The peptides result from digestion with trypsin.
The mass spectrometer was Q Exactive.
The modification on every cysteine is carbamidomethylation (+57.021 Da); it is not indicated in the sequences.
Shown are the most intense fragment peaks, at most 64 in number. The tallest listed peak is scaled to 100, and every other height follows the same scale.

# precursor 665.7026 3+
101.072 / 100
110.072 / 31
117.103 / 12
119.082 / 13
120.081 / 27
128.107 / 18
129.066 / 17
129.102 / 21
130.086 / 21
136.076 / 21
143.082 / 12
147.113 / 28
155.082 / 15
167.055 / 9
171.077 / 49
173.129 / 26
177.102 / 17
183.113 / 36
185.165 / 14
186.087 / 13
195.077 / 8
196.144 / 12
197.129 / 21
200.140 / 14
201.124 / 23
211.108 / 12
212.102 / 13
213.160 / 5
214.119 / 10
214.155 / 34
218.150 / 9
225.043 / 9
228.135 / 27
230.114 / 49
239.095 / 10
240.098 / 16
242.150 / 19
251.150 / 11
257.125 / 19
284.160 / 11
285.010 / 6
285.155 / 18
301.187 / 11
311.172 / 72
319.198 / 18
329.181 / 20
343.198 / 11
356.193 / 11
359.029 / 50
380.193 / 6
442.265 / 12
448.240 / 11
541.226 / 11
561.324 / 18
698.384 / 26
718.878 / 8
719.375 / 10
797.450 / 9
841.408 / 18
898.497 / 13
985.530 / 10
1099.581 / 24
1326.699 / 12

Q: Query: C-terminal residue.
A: Lysine, K.

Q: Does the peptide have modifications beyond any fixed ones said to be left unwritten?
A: The answer is no.

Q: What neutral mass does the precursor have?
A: Neutral mass = 3 × (m/z − 1.00728) = 1994.086 Da.

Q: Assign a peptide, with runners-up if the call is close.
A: VTQIVQGAVNSTVHLETAK 0.99

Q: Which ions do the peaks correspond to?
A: 147.11 -> y(1) +K, 218.15 -> y(2) +A, 319.20 -> y(3) +T, 448.24 -> y(4) +E, 561.32 -> y(5) +L, 698.38 -> y(6) +H, 898.50 -> y(8) +TV, 985.53 -> y(9) +S, 1099.58 -> y(10) +N, 1326.70 -> y(13) +GAV, 201.12 -> b(2) +VT, 329.18 -> b(3) +Q, 442.27 -> b(4) +I, 797.45 -> b(8), 129.10 -> y(1)-H2O, 130.09 -> y(1)-NH3, 200.14 -> y(2)-H2O, 718.88 -> y(14)-H2O²⁺, 719.38 -> y(14)-NH3²⁺, 183.11 -> b(2)-H2O, 311.17 -> b(3)-H2O, 173.13 -> a(2), 301.19 -> a(3), 228.14 -> GAV internal, 257.13 -> QGA internal, 285.16 -> VQG internal, 343.20 -> TQI internal, 356.19 -> VQGA internal, 380.19 -> HLE internal, 101.07 -> Imm-Q, 110.07 -> Imm-H